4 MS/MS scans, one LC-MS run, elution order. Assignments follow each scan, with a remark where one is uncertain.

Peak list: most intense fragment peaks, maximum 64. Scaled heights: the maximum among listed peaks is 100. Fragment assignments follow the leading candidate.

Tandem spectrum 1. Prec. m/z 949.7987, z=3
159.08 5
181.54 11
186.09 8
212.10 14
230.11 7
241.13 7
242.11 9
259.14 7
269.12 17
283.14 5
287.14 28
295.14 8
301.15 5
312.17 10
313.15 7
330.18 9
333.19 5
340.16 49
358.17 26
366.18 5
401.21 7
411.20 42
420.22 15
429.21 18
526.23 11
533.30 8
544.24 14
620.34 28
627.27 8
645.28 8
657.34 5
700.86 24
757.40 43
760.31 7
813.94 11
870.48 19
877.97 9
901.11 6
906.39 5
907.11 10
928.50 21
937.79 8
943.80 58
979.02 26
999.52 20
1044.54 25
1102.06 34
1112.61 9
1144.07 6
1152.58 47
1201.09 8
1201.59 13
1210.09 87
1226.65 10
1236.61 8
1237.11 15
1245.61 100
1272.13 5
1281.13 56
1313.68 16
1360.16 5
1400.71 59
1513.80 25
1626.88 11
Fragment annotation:
| m/z | ion |
|---|---|
| 1245.61 | y_23(2+) |
| 1210.09 | y_22(2+) |
| 1400.71 | y_13 |
| 943.80 | precursor-18(3+) |
| 1281.13 | y_24(2+) |
| 340.16 | b_5-18 |
| 1152.58 | y_21(2+) |
| 757.40 | y_7 |
| 411.20 | b_6-18 |
| 1102.06 | y_20(2+) |
| 620.34 | y_6 |
| 287.14 | b_4 |
| 979.02 | y_18(2+) |
| 358.17 | b_5 |
| 1513.80 | y_14 |
| 1044.54 | y_19(2+) |
| 700.86 | y_13(2+) |
| 928.50 | y_17(2+) |
| 999.52 | y_9 |
| 870.48 | y_8 |
| 429.21 | b_6 |
| 269.12 | b_4-18 |
| 1313.68 | y_12 |
| 420.22 | y_4 |
| 1237.11 | y_23-17(2+) |
| 212.10 | internal TQ-18 |
| 544.24 | b_7 |
| 1201.59 | y_22-17(2+) |
| 813.94 | y_15(2+) |
| 526.23 | b_7-18 |
| 1626.88 | y_15 |
| 1226.65 | y_11 |
| 907.11 | y_26(3+) |
| 330.18 | a_5 |
| 1112.61 | y_10 |
| 877.97 | y_16(2+) |
| 186.09 | b_3 |
| 645.28 | b_8 |
| 1201.09 | y_22-18(2+) |
| 533.30 | y_5 |
| 627.27 | b_8-18 |
| 1236.61 | y_23-18(2+) |
| 230.11 | internal TQ |
| 259.14 | a_4 |
| 401.21 | a_6 |
| 760.31 | b_9 |
| 1144.07 | y_21-17(2+) |
| 657.34 | y_12(2+) |
| 159.08 | internal GT |
| 1360.16 | y_26(2+) |
| 333.19 | y_3 |
| 1272.13 | y_24-18(2+) |
| 301.15 | internal AGTA |
Best hit: GAGTAADTDMTTQLISSNLELHSLSTGR
Confidence: confident

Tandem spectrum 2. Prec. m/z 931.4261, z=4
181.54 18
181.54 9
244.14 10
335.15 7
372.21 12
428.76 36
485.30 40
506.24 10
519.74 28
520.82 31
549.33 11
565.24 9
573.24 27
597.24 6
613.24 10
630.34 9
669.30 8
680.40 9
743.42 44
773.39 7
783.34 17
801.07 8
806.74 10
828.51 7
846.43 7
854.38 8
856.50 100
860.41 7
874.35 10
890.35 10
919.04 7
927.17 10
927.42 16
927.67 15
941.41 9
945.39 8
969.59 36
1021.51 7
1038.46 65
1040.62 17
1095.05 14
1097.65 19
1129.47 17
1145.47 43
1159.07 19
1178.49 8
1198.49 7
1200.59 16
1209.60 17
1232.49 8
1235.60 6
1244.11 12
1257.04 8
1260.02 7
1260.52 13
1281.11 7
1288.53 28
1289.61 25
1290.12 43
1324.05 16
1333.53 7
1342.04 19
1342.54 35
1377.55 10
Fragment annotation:
| m/z | ion |
|---|---|
| 856.50 | b_8 |
| 743.42 | b_7 |
| 1290.12 | b_23(2+) M+1 |
| 1145.47 | y_9 |
| 485.30 | b_9(2+) |
| 969.59 | b_9 |
| 428.76 | b_8(2+) |
| 1342.54 | y_22(2+) M+1 |
| 520.82 | b_10(2+) |
| 573.24 | y_9(2+) |
| 1289.61 | b_23(2+) |
| 1159.07 | b_21(2+) |
| 1097.65 | b_11 |
| 1342.04 | y_22(2+) |
| 1209.60 | b_22(2+) |
| 1040.62 | b_10 |
| 927.42 | precursor-17(4+) M+1 |
| 1200.59 | b_22-18(2+) |
| 927.67 | precursor-17(4+) M+2 |
| 1095.05 | b_20(2+) |
| 372.21 | b_7(2+) |
| 549.33 | b_11(2+) |
| 1377.55 | y_23(2+) |
| 806.74 | b_22(3+) |
| 927.17 | precursor-17(4+) |
| 874.35 | y_6 |
| 630.34 | b_6 |
| 945.39 | y_7 |
| 828.51 | a_8 |
| 1333.53 | y_22-17(2+) |
| 1281.11 | b_23-17(2+) |
| 335.15 | y_2 |
| 1021.51 | b_19(2+) |
| 597.24 | y_4 |
Best hit: RPYGVGLLIAGYDDM(ox)GPHIFQTC(cam)P(ox)SANYFDC(cam)R
Confidence: possible

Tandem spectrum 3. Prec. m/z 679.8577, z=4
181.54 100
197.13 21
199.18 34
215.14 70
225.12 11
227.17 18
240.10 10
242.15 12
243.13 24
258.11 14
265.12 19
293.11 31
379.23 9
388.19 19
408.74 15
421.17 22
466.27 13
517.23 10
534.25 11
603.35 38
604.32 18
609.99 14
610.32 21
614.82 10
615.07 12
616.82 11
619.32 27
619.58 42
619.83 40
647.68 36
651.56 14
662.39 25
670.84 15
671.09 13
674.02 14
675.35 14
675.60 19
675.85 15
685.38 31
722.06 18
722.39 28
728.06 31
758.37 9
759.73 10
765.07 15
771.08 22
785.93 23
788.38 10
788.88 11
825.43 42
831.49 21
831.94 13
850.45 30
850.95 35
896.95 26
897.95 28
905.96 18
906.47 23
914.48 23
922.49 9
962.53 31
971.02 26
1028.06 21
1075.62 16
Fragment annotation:
| m/z | ion |
|---|---|
| 215.14 | a_2 |
| 825.43 | y_21(3+) |
| 619.58 | y_21(4+) M+1 |
| 619.83 | y_21(4+) M+2 |
| 647.68 | y_17(3+) |
| 850.95 | y_15(2+) M+1 |
| 685.38 | y_18(3+) |
| 728.06 | y_19(3+) |
| 850.45 | y_15(2+) |
| 619.32 | y_21(4+) |
| 971.02 | y_17(2+) |
| 243.13 | b_2 |
| 785.93 | y_14(2+) |
| 914.48 | y_16(2+) |
| 906.47 | y_16-17(2+) M+1 |
| 421.17 | internal YEQ |
| 771.08 | y_20(3+) |
| 610.32 | y_16(3+) M+1 |
| 388.19 | b_3-18 |
| 675.60 | precursor-17(4+) |
| 905.96 | y_16-17(2+) |
| 675.85 | precursor-17(4+) M+1 |
| 609.99 | y_16(3+) |
| 675.35 | precursor-18(4+) |
| 534.25 | internal IYEQ |
| 225.12 | b_2-18 |
| 517.23 | b_4-18 |
| 758.37 | b_6-18 |
| 922.49 | y_8 |
Best hit: EIYEQLLQEGIDHLLAQHVAHLF
Confidence: probable

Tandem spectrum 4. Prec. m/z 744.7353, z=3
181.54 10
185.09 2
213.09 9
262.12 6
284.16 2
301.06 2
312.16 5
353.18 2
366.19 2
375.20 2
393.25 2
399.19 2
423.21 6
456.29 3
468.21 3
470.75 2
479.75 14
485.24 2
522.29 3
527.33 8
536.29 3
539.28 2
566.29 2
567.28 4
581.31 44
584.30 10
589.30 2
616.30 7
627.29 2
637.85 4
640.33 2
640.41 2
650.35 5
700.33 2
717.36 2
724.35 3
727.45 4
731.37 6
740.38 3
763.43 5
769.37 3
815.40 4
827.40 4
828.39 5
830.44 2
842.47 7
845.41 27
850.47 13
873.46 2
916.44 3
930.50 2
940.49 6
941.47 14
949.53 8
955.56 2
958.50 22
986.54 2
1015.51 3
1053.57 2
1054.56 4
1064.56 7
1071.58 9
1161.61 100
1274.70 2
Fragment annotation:
| m/z | ion |
|---|---|
| 1161.61 | y_10 |
| 581.31 | y_10(2+) |
| 845.41 | b_7 |
| 958.50 | b_8 |
| 941.47 | b_8-17 |
| 850.47 | y_7 |
| 584.30 | b_5 |
| 1071.58 | b_9 |
| 213.09 | internal PD |
| 949.53 | y_8 |
| 1064.56 | y_9 |
| 262.12 | internal FN |
| 940.49 | b_8-18 |
| 731.37 | b_6 |
| 650.35 | y_5 |
| 312.16 | internal PDV |
| 763.43 | y_6 |
| 828.39 | b_7-17 |
| 637.85 | y_11(2+) |
| 827.40 | b_7-18 |
| 1054.56 | b_9-17 |
| 567.28 | b_5-17 |
| 468.21 | b_4-17 |
| 522.29 | y_4 |
| 1274.70 | y_11 |
| 353.18 | b_3-17 |
| 640.33 | internal PDVSLQ |
| 375.20 | internal FNL |
| 566.29 | b_5-18 |
| 930.50 | a_8 |
| 399.19 | internal PDVS |
| 485.24 | b_4 |
| 393.25 | y_3 |
| 1053.57 | b_9-18 |
| 185.09 | internal PD-28 |
Best hit: QLQDVFNLLPDVSLQEFVK
Confidence: confident

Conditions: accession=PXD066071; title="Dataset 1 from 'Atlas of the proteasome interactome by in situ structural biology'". The sample originates from Homo sapiens. Sample conditions: treatment: in situ SDA crosslinking with UV; fraction: SEC fraction 5. The digestion used trypsin. Instrument of acquisition: Orbitrap Eclipse.